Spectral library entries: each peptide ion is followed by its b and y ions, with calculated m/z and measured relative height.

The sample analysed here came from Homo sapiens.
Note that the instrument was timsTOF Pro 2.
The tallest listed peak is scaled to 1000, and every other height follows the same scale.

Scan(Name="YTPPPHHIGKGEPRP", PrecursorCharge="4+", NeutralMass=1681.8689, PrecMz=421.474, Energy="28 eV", mass=np.array([369.224,495.778,555.289,564.307,564.801,740.405,853.489,990.548]), h=np.array([526,877,1000,833,491,316,404,702]), label=["y3","y9 2+","y5","y10 2+","b10 2+","y7","y8","y9"])

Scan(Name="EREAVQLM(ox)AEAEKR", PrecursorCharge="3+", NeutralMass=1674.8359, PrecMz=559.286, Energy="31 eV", mass=np.array([352.190,425.708,486.231,503.294,585.299,632.336,687.322,703.373,713.358,826.442,850.409,963.493,1373.637]), h=np.array([730,1000,539,522,652,730,435,835,809,452,96,183,922]), label=["y6 2+","y7 2+","b4","y4","b5","y5","b12 2+","y6","b6","b7","y7","y8","b12"])

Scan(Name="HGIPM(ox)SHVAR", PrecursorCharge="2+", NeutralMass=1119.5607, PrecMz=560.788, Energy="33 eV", mass=np.array([308.172,345.224,482.283,552.260,776.351,813.404,926.488,983.509]), h=np.array([890,923,1000,670,648,615,330,571]), label=["b3","y3","y4","b5","b7","y7","y8","y9"])

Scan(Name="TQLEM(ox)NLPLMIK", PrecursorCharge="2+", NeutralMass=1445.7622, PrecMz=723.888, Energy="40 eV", mass=np.array([230.114,260.197,343.198,391.237,472.240,601.374,619.276,714.458,733.319,828.501,846.403,975.537,1056.539,1104.579,1187.580,1217.663,1345.722]), h=np.array([1000,798,853,431,459,927,835,651,431,312,413,688,449,807,514,514,339]), label=["b2","y2","b3","y3","b4","y5","b5","y6","b6","y7","b7","y8","b9","y9","b10","y10","y11"])

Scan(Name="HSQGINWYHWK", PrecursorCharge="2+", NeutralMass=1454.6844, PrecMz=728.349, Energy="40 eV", mass=np.array([333.192,470.251,637.305,819.394,823.385,986.448,1046.521,1103.542,1123.507,1318.633]), h=np.array([963,976,963,1000,524,695,671,110,756,476]), label=["y2","y3","b6","y5","b7","b8","y7","y8","b9","y10"])

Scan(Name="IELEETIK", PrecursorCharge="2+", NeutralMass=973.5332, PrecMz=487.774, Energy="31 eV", mass=np.array([361.245,485.261,490.287,614.303,619.330,715.351,732.414,861.456]), h=np.array([234,332,258,295,549,242,779,1000]), label=["y3","b4","y4","b5","y5","b6","y6","y7"])

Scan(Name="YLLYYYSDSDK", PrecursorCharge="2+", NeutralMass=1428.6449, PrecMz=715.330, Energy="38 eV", mass=np.array([464.199,551.231,714.294,716.365,1081.488]), h=np.array([438,488,819,1000,656]), label=["y4","y5","y6","b5","b8"])

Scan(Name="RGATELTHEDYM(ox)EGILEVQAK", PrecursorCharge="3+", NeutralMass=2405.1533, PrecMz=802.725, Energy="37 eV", mass=np.array([433.728,445.277,555.762,637.294,648.829,687.404,710.812,729.389,775.333,857.509,889.917,981.449,986.552,1030.983,1061.504,1095.013,1130.531,1273.581,1411.677]), h=np.array([722,680,639,546,485,680,1000,660,928,567,619,969,598,763,557,732,505,464,587]), label=["b8 2+","y4","b10 2+","b11 2+","y11 2+","y6","b12 2+","b7","b13 2+","y8","y15 2+","b17 2+","y9","b18 2+","y18 2+","b19 2+","b20 2+","b11","y12"])

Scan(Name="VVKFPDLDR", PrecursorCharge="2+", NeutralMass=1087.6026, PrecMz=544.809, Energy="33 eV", mass=np.array([327.239,403.230,474.307,615.310,762.378,890.473]), h=np.array([416,311,255,888,1000,354]), label=["b3","y3","b4","y5","y6","y7"])

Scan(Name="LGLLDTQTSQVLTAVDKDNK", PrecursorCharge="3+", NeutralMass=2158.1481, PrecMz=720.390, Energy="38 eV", mass=np.array([261.156,284.197,376.183,397.281,502.275,504.278,512.308,613.356,619.305,659.354,709.878,718.373,741.414,789.410,824.431,842.462,881.945,890.458,938.487,1003.542,1023.539,1057.552,1102.610,1156.621,1317.701,1418.749]), h=np.array([561,540,712,662,907,748,389,719,978,936,612,784,540,856,727,144,432,576,612,345,1000,756,187,72,345,345]), label=["y2","b3","y3","b4","y9 2+","y4","b5","b6","y5","y12 2+","y13 2+","y6","b7","y7","y15 2+","b8","y16 2+","y8","y17 2+","y9","y19 2+","b10","y10","b11","y12","y13"])

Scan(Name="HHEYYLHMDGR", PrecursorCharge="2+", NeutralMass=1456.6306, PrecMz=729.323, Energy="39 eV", mass=np.array([232.140,275.125,347.167,404.168,615.267,728.351,891.414,1054.478,1183.520,1226.505,1320.579]), h=np.array([677,917,1000,531,438,688,667,188,229,583,208]), label=["y2","b2","y3","b3","y5","y6","y7","y8","y9","b9","y10"])

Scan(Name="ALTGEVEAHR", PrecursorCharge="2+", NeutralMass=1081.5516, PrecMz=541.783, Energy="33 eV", mass=np.array([383.215,512.258,611.326,740.369,797.390,898.438,1011.522]), h=np.array([555,1000,1000,693,683,940,109]), label=["y3","y4","y5","y6","y7","y8","y9"])

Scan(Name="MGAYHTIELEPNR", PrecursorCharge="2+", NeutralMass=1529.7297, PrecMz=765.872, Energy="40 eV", mass=np.array([260.106,386.215,423.170,515.257,560.229,628.341,661.276,757.384,774.360,870.468,903.403,971.516,1108.575,1145.530,1399.696]), h=np.array([700,1000,475,817,233,92,342,558,625,967,450,608,175,350,408]), label=["b3","y3","b4","y4","b5","y5","b6","y6","b7","y7","b8","y8","y9","b10","y12"])